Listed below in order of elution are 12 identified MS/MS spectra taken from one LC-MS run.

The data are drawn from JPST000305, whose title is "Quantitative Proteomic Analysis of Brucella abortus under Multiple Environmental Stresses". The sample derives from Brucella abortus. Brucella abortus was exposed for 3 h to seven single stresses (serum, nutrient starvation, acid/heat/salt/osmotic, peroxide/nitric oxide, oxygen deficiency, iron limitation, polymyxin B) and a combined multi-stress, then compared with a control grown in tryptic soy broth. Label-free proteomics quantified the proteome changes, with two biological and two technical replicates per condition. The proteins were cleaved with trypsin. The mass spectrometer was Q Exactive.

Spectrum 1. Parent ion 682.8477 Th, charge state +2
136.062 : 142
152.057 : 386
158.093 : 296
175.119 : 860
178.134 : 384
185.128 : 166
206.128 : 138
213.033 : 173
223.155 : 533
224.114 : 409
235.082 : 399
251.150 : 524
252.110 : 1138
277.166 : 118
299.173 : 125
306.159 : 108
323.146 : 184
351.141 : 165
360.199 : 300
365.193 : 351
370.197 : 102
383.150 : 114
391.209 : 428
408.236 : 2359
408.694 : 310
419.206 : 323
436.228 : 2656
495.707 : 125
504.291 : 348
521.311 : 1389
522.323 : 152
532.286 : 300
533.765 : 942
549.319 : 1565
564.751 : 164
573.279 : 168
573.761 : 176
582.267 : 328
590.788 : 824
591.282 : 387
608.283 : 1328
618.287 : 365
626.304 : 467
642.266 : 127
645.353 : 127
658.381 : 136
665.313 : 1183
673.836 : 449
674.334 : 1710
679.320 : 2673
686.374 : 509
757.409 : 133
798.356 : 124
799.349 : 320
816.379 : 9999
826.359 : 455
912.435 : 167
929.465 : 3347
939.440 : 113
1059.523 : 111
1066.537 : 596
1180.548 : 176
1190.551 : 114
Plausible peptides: {"LANHIHASSQMR": 0.99}
Interpreted peaks: 816.379: y7+; 929.465: y8+; 679.320: y6+; 436.228: b4+; 408.236: a4+; 674.334: p-NH3++; 549.319: b5+; 608.283: y5+; 252.110: int(NH); 533.765: y9++; 175.119: y1+; 590.788: y10++; 1066.537: y9+; 223.155: int(HI-CO); 251.150: int(HI); 686.374: b6+; 626.304: y11++; 673.836: p-H2O++; 224.114: int(NH-CO); 365.193: int(NHI); 582.267: y10-NH3++; 419.206: b4-NH3+; 799.349: y7-NH3+; 408.694: y7++; 532.286: b5-NH3+; 158.093: y1-NH3+; 323.146: int(ANH); 1180.548: y10+; 912.435: y8-NH3+; 185.128: b2+; 658.381: a6+; 757.409: b7+; 299.173: b3+; 798.356: y7-H2O+; 1059.523: b10+; 306.159: y2+

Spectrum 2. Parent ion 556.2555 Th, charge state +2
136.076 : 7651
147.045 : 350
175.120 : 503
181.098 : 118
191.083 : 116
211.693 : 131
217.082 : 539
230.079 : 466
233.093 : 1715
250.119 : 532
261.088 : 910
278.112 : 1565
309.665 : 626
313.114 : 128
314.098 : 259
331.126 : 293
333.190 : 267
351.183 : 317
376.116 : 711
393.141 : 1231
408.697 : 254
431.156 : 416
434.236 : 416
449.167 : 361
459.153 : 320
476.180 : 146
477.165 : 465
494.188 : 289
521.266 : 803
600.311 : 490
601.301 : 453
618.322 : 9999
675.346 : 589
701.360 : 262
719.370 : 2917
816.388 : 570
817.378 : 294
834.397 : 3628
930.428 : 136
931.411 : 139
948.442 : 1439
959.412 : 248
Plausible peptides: {"YNDTPSTASR": 0.99}
Interpreted peaks: 618.322: y6+; 136.076: Imm-Y; 834.397: y8+; 719.370: y7+; 278.112: b2+; 948.442: y9+; 393.141: b3+; 261.088: b2-NH3+; 521.266: y5+; 376.116: b3-NH3+; 309.665: y6++; 816.388: y8-H2O+; 217.082: int(DT); 250.119: a2+; 175.120: y1+; 600.311: y6-H2O+; 230.079: int(ND); 477.165: b4-NH3+; 601.301: y6-NH3+; 434.236: y4+; 351.183: y7-H2O++; 817.378: y8-NH3+; 331.126: int(NDT); 494.188: b4+; 333.190: y3+; 701.360: y7-H2O+; 408.697: y8-H2O++; 476.180: b4-H2O+; 931.411: y9-NH3+; 930.428: y9-H2O+; 313.114: int(NDT-H2O)

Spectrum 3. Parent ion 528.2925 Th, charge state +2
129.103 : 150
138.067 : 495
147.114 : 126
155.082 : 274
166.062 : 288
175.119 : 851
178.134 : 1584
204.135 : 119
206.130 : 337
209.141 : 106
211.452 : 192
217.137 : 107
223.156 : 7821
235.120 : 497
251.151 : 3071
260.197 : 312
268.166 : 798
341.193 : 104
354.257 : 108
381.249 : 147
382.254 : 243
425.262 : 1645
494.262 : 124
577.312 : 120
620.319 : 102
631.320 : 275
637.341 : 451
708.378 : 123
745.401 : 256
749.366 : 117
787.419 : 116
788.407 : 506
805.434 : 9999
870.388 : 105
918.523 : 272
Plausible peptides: {"HIPAPDLHR": 0.99}
Interpreted peaks: 805.434: y7+; 223.156: a2+; 251.151: b2+; 425.262: y3+; 175.119: y1+; 788.407: y7-NH3+; 637.341: y5+; 631.320: b6+; 918.523: y8+; 494.262: int(PAPDL); 708.378: y6+; 787.419: y7-H2O+; 620.319: y5-NH3+

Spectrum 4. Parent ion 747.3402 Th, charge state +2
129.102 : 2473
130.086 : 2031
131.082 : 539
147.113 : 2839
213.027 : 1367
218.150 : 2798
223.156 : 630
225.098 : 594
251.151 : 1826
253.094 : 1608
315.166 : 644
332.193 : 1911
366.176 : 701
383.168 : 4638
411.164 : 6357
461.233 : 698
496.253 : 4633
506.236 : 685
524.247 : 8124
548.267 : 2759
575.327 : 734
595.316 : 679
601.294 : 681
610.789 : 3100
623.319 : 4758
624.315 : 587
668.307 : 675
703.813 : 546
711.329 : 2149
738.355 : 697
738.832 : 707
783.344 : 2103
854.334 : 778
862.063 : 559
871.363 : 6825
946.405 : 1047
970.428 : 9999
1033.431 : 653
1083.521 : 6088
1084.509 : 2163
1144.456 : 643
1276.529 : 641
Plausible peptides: {"SADHLVC[+57.0215]YSENAK": 0.99}
Interpreted peaks: 970.428: y8+; 524.247: b5+; 871.363: y7+; 411.164: b4+; 1083.521: y9+; 623.319: b6+; 383.168: b7-H2O++; 496.253: a5+; 610.789: y10++; 147.113: y1+; 218.150: y2+; 548.267: y5+; 129.102: y1-H2O+; 711.329: y6+; 783.344: b7+; 130.086: y1-NH3+; 332.193: y3+; 251.151: int(HL); 253.094: int(DH); 946.405: b8+; 854.334: y7-NH3+; 738.832: p-NH3++; 366.176: int(DHL); 461.233: y4+; 506.236: b5-H2O+; 595.316: a6+; 668.307: y11++; 1033.431: b9+; 315.166: y3-NH3+; 1144.456: b10-H2O+; 1276.529: b11+; 223.156: int(HL-CO); 225.098: int(DH-CO); 703.813: y12++; 131.082: a2+

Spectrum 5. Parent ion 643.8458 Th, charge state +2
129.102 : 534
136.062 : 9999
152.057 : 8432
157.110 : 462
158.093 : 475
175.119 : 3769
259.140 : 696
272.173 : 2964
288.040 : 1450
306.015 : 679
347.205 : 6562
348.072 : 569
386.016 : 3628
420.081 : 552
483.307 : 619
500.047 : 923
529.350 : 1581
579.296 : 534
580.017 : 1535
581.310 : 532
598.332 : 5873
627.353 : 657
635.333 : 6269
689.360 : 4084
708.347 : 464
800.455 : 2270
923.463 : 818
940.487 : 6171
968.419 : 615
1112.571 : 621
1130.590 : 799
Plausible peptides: {"RGGIVDQVDATR": 0.90}
Interpreted peaks: 347.205: y3+; 635.333: p-NH3++; 940.487: b9+; 598.332: b6+; 689.360: y6+; 175.119: y1+; 923.463: b9-NH3+; 1130.590: y11+; 259.140: y2-NH3+; 1112.571: b11+; 483.307: b5+; 581.310: b6-NH3+; 158.093: y1-NH3+; 157.110: y1-H2O+

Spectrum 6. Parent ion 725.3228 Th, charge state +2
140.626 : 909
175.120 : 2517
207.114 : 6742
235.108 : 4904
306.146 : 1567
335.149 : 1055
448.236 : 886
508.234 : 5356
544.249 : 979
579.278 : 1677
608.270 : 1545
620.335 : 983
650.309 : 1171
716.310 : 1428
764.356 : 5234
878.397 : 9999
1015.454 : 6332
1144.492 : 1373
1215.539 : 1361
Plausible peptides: {"SFAEHNNAMLC[+57.0215]R": 0.99}
Interpreted peaks: 878.397: y7+; 207.114: a2+; 1015.454: y8+; 508.234: y8++; 764.356: y6+; 235.108: b2+; 175.120: y1+; 579.278: y4+; 306.146: b3+; 608.270: y10++; 716.310: p-H2O++; 1144.492: y9+; 1215.539: y10+; 650.309: y5+; 335.149: y2+; 448.236: y3+

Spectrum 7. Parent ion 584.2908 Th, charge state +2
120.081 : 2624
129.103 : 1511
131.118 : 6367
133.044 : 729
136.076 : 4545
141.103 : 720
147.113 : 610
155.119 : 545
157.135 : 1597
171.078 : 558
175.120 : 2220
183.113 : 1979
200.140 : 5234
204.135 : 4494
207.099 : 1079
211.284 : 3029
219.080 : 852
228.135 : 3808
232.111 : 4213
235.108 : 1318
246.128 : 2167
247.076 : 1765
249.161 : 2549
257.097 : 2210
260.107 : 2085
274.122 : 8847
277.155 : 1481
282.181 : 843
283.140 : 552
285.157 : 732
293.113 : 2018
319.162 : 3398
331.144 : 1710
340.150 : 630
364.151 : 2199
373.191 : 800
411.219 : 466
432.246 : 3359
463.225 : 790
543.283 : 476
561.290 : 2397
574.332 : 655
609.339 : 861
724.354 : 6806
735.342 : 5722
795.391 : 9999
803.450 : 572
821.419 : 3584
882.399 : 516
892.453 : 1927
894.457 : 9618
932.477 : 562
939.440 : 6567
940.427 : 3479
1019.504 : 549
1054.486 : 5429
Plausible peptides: {"IC[+57.0215]VAYELDGK": 0.99}
Interpreted peaks: 795.391: y7+; 894.457: y8+; 274.122: b2+; 724.354: y6+; 1054.486: y9+; 136.076: Imm-Y; 204.135: y2+; 232.111: int(C[+57.0215]V-CO); 319.162: y3+; 432.246: y4+; 561.290: y5+; 364.151: int(AYE); 246.128: a2+; 260.107: int(C[+57.0215]V); 293.113: int(YE); 331.144: int(C[+57.0215]VA); 129.103: y1-H2O+; 235.108: int(AY); 373.191: b3+; 133.044: Imm-C(cam); 147.113: y1+; 543.283: y5-H2O+

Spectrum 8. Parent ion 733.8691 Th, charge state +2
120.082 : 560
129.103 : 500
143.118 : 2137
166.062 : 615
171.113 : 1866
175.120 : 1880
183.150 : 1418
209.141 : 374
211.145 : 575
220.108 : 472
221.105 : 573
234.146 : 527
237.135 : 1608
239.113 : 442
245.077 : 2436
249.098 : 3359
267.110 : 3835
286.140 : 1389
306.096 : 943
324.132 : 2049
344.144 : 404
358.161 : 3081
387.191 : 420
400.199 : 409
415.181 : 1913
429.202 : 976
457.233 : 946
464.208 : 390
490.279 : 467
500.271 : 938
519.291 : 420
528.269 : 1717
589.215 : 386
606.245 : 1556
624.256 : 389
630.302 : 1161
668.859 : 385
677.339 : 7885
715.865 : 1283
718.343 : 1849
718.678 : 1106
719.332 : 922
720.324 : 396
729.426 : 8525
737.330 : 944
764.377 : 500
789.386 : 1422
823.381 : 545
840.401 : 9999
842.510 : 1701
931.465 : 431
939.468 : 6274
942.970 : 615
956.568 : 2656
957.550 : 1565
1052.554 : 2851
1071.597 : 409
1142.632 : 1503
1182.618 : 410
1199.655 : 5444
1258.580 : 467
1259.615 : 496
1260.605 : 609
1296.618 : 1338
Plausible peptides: {"AVDELVYPYAGNR": 0.99}
Interpreted peaks: 840.401: y7+; 677.339: y6+; 939.468: y8+; 358.161: int(DEL); 1052.554: y9+; 143.118: a2+; 415.181: b4+; 175.120: y1+; 171.113: b2+; 528.269: b5+; 286.140: b3+; 1296.618: y11+; 457.233: int(VDEL); 500.271: a5+; 823.381: y7-NH3+; 387.191: a4+; 400.199: y4-NH3+; 344.144: int(VDE)
Another precursor seems to contribute: EHGWNIPLATTAR/2 at m/z 733.38, with 267.110: b2+; 324.132: b3+; 519.291: y5+; 624.256: b5+; 729.426: y7+; 842.510: y8+; 1142.632: y10+; 1199.655: y11+

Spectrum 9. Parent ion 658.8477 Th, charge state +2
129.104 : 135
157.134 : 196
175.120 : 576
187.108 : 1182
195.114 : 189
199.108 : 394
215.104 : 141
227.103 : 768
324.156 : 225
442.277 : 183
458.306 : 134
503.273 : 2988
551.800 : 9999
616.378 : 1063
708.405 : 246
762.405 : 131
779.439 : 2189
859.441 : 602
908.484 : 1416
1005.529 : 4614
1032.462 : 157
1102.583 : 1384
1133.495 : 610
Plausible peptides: {"DVPPEYGTLGLR": 0.99}
Interpreted peaks: 551.800: y10++; 1005.529: y9+; 503.273: y9++; 779.439: y7+; 908.484: y8+; 1102.583: y10+; 187.108: a2+; 616.378: y6+; 227.103: int(PE); 175.120: y1+; 199.108: int(PE-CO); 324.156: int(PPE); 195.114: int(PP); 215.104: b2+; 458.306: y4+; 762.405: y7-NH3+

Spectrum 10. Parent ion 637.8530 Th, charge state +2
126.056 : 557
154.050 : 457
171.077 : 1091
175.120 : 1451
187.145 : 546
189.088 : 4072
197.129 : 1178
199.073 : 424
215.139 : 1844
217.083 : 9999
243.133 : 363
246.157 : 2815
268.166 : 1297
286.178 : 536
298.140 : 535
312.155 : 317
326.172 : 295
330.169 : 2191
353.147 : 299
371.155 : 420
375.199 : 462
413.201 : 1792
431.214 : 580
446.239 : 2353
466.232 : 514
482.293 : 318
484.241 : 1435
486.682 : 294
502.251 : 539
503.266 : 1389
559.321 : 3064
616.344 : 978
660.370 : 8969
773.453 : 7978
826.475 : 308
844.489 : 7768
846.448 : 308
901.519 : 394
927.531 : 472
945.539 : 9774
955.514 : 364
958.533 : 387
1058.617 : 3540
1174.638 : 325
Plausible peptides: {"SELTALTIAEAR": 0.99}
Interpreted peaks: 217.083: b2+; 945.539: y9+; 660.370: y6+; 773.453: y7+; 844.489: y8+; 189.088: a2+; 1058.617: y10+; 559.321: y5+; 246.157: y2+; 446.239: y4+; 330.169: b3+; 215.139: int(LT); 413.201: b4-H2O+; 175.120: y1+; 484.241: b5-H2O+; 268.166: int(LTA-H2O); 197.129: int(LT-H2O); 431.214: b4+; 187.145: int(LT-CO); 502.251: b5+; 286.178: int(LTA); 927.531: y9-H2O+; 375.199: y3+; 199.073: b2-H2O+; 243.133: int(EL); 312.155: b3-H2O+; 826.475: y8-H2O+

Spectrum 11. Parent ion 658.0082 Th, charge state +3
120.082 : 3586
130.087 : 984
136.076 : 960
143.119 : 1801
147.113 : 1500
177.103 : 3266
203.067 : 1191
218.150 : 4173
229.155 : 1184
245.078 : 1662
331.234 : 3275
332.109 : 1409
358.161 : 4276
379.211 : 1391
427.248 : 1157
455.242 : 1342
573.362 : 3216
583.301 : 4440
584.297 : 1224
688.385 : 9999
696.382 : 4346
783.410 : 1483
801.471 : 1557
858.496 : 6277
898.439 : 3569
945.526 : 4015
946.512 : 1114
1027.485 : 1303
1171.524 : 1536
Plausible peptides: {"GFIHQISDESGLDELLAK": 0.99}
Interpreted peaks: 688.385: y6+; 858.496: y8+; 583.301: b5+; 696.382: b6+; 358.161: int(LDE); 218.150: y2+; 945.526: y9+; 120.082: Imm-F; 898.439: b8+; 331.234: y3+; 177.103: a2+; 573.362: y5+; 245.078: int(DE); 801.471: y7+; 147.113: y1+; 783.410: b7+; 332.109: int(SDE); 379.211: int(IHQ); 455.242: b4+; 1027.485: b9+; 203.067: int(SD); 427.248: a4+; 130.087: y1-NH3+

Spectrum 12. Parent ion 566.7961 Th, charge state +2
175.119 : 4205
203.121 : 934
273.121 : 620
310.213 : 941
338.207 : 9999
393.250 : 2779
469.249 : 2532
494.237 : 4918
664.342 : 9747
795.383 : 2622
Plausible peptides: {"[-17.0265]-QLLMVAGFDR": 0.90}
Interpreted peaks: 338.207: b3+; 664.342: y6+; 494.237: y4+; 175.119: y1+; 795.383: y7+; 469.249: b4+; 310.213: a3+; 273.121: y2-NH3+